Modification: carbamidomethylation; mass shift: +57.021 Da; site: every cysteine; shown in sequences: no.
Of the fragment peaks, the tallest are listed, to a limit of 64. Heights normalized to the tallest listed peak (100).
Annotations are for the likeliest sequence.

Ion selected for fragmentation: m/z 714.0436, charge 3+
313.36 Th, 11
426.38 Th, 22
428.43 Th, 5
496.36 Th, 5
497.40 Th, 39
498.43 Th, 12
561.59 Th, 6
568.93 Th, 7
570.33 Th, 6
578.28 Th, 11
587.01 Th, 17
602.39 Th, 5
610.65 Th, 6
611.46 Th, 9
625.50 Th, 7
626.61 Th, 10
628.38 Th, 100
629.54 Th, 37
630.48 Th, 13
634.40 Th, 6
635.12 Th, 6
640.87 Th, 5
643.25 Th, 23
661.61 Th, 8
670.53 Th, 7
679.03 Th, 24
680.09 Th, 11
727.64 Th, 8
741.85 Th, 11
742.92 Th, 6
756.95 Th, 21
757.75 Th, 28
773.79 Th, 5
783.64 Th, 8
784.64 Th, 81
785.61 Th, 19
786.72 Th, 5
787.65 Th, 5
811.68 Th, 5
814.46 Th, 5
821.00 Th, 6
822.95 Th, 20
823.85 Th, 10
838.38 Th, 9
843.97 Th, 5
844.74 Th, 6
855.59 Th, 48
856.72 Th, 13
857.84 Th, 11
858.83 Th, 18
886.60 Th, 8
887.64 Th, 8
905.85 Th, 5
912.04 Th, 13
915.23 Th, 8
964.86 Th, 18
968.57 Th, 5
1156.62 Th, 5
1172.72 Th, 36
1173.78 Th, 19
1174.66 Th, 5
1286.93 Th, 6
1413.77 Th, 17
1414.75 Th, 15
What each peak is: 313.36 = y2; 426.38 = y3; 497.40 = y4; 628.38 = y5; 727.64 = y6; 784.64 = y7; 855.59 = y8; 428.43 = y8++; 968.57 = y9; 741.85 = y14++; 964.86 = y18++; 886.60 = b8; 1172.72 = b11; 587.01 = b11++; 643.25 = b12++; 679.03 = b13++; 1413.77 = b14; 756.95 = b15++; 611.46 = y5-NH3; 634.40 = b12-H2O++; 498.43 = y4 isotope; 629.54 = y5 isotope; 785.61 = y7 isotope; 1173.78 = b11 isotope; 1414.75 = b14 isotope
Best match: VIESTQDLGNDLAGVMALQR[Label:13C(6)15N(4)]
Confidence: high, 99%
Also possible: none
Modifications: a heavy SILAC label on R20 | Formula: C83[13C]6H152N22[15N]4O32S | Theoretical neutral mass: 2139.0869 Da | Precursor error: +10.3 ppm | Taxon: Mus musculus | Neutral mass: 2139.109 Da

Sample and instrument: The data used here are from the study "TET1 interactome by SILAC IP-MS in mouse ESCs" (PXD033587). The material is from Mus musculus. The sample: material: embryonic stem cells; silac mix: empty vector IP (light) vs Tet1 FLAG IP (heavy). Proteolytic enzyme: trypsin. Instrument: LTQ Orbitrap Velos, CID. Low-resolution MS/MS; allow 0.5 m/z on fragment masses.